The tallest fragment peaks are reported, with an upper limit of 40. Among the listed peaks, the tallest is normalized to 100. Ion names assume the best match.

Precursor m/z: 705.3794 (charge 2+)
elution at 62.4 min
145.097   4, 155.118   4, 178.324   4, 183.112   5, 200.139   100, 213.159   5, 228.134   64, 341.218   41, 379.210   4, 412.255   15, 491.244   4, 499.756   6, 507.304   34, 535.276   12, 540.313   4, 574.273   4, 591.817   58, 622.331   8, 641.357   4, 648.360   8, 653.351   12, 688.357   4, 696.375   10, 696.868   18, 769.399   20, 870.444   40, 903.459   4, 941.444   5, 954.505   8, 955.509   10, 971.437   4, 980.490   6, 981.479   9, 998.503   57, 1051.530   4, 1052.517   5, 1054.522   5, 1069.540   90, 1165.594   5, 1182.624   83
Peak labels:
y4 507.30
y5 622.33
y6 769.40
y7 870.44
y8 998.50
y8++ 499.76
y9 1069.54
y9++ 535.28
y10 1182.62
y10++ 591.82
y11++ 648.36
b2 228.13
b3 341.22
b4 412.26
b5 540.31
b6 641.36
b8 903.46
y8-H2O 980.49
y8-NH3 981.48
y8-NH3++ 491.24
y9-H2O 1051.53
y9-NH3 1052.52
y10-NH3 1165.59
a2 200.14
prec-H2O++ 696.38
prec-NH3++ 696.87
Matches:
#1 NILAQTFDGFRK [99%]
Modifications: none
Cleavages seen: 8 of 11
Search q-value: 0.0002
Observed mass: 1408.744 Da
Order not fixed by the main ion series: G9-K12

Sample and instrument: Species listed for the study: Yarrowia lipolytica and Rhodotorula toruloides. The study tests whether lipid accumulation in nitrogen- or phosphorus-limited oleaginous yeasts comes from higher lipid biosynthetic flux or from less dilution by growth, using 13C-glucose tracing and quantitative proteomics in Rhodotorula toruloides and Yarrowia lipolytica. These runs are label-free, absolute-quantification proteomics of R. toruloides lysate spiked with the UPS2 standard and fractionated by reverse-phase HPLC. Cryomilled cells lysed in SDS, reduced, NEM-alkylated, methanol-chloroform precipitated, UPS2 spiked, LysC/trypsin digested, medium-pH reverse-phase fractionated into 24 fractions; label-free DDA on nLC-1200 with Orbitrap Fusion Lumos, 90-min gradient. Sample details: strain: IFO0880; material: cells; method: label-free data-dependent acquisition, Orbitrap Fusion Lumos. Protein digestion was performed with trypsin. For these spectra the fragmentation method was HCD.